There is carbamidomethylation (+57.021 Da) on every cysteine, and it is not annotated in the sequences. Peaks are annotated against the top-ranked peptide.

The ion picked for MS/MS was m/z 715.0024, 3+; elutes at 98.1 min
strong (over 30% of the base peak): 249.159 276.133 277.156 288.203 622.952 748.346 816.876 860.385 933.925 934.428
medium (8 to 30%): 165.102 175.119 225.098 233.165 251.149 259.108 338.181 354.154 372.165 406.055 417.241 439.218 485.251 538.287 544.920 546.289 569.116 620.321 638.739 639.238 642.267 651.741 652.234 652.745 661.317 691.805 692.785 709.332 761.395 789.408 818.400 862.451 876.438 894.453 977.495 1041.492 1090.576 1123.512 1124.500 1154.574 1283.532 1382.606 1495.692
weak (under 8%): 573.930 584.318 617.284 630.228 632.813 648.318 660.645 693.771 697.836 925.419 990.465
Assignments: 175.119 (y(1) +R); 417.241 (y(3) +LE); 546.289 (y(4) +E); 661.317 (y(5) +D); 789.408 (y(6) +K); 876.438 (y(7) +S); 1123.512 (y(9) +SC); 1283.532 (y(10) +C); 642.267 (y(10)^2); 1382.606 (y(11) +V); 691.805 (y(11)^2); 1495.692 (y(12) +L); 748.346 (y(12)^2); 816.876 (y(13)^2 +H); 860.385 (y(14)^2 +S); 573.930 (y(14)^3); 933.925 (y(15)^2 +F); 622.952 (y(15)^3); 990.465 (y(16)^2 +I); 660.645 (y(16)^3); 277.156 (b(2) +YI); 648.318 (b(5) +FSH); 761.395 (b(6) +L); 925.419 (y(15)-17^2); 249.159 (a(2)); 620.321 (a(5)); 709.332 (precursor-17^3); 225.098 (int(SH)); 251.149 (int(HL)); 338.181 (int(SHL)); 354.154 (int(FSH-18)); 372.165 (int(FSH)); 485.251 (int(IFSH)); 934.428 (y(15)^2 iso1)
Peptide: YIFSHLVCSCSKDELER - 0.99
Taxon: Homo sapiens; Residues whose order the peaks leave open: S9-C10, L15-E16

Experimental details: organism=Homo sapiens. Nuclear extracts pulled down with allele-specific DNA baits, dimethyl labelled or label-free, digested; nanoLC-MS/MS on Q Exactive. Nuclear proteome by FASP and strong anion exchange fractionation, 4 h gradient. enzyme=trypsin. Precursor fragmentation: HCD.